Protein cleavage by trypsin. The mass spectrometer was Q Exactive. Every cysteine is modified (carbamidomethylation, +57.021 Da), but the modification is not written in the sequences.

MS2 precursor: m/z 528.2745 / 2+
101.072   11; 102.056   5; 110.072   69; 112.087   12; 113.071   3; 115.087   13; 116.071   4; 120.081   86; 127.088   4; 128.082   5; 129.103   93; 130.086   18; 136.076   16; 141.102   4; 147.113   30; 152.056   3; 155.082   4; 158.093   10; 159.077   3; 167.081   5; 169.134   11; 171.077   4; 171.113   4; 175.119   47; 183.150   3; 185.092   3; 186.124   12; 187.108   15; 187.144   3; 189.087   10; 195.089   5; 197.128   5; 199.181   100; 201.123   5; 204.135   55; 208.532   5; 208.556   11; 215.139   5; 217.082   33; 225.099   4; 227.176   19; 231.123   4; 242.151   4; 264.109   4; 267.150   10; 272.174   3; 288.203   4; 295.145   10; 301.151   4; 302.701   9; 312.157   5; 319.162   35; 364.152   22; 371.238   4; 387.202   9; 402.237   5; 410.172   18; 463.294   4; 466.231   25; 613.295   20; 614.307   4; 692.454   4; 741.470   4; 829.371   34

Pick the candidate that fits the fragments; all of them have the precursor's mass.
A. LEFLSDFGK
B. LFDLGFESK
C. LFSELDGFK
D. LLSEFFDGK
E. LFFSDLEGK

D

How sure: near certain
Explained peaks: imm(E) (102.056) | imm(F) (120.081) | y1-H2O (129.103) | y1-NH3 (130.086) | y1 (147.113) | y2-H2O (186.124) | y2-NH3 (187.108) | int SE-CO (189.087) | a2 (199.181) | int LS (201.123) | y2 (204.135) | int SE (217.082) | b2 (227.176) | int FF-CO (267.150) | int FF (295.145) | y3-H2O (301.151) | y3 (319.162) | int SEF (364.152) | int FFD (410.172) | y4 (466.231) | y5 (613.295) | y7 (829.371)